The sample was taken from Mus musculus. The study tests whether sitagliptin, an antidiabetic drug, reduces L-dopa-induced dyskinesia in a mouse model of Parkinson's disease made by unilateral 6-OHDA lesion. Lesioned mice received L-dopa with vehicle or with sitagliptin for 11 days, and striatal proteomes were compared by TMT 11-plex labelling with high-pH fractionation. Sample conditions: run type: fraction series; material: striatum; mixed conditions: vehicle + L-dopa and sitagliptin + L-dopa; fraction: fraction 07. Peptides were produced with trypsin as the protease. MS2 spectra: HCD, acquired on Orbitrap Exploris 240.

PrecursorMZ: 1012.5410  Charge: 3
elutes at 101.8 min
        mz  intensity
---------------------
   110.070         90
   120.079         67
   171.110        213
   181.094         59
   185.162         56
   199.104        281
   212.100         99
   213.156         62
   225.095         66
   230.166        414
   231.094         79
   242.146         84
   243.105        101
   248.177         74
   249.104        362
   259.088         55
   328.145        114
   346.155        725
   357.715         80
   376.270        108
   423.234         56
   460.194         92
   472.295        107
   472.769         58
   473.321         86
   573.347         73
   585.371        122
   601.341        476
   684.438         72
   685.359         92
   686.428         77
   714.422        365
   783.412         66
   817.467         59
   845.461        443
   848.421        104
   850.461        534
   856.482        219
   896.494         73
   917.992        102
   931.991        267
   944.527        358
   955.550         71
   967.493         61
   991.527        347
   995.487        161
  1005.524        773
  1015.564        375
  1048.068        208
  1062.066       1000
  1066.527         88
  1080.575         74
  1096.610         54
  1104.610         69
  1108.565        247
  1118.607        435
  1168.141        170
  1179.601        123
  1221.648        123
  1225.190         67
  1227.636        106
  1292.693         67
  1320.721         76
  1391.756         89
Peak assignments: immonium F (120.079), int. VA (171.110), int. PT-H2O (181.094), int. IV-CO (185.162), int. PT (199.104), int. NP (212.100), int. IV (213.156), cleaved tag (230.166), y(2)-H2O (231.094), int. IQ (242.146), int. QN (243.105), y(2) (249.104), y(3)-H2O (328.145), y(3) (346.155), b(4)++ (357.715), b(5)++ (423.234), y(4) (460.194), b(6)++ (472.769), a(3) (573.347), b(3) (601.341), int. PDK(tmt)D (685.359), a(4) (686.428), b(4) (714.422), int. K(tmt)DYF (783.412), a(5) (817.467), b(5) (845.461), int. PDK(tmt)DY (848.421), b(11)++ (850.461), b(12)++ (931.991), b(6) (944.527), int. PDK(tmt)DYF (995.487), b(13)++ (1005.524), b(7) (1015.564), b(14)++ (1062.066), b(15)++ (1118.607), b(16)++ (1168.141), b(9) (1227.636)
Putative peptide: K(tmt)NEIMVAPDK(tmt)DYFLIVIQNPTE
Estimated probability: 75%
Not ruled out: (tmt)-KNEIMVAPDK(tmt)DYFLIVIQNPTE - 25%
Same sequence; the site is what is uncertain.
Measured neutral mass: 3034.601 Da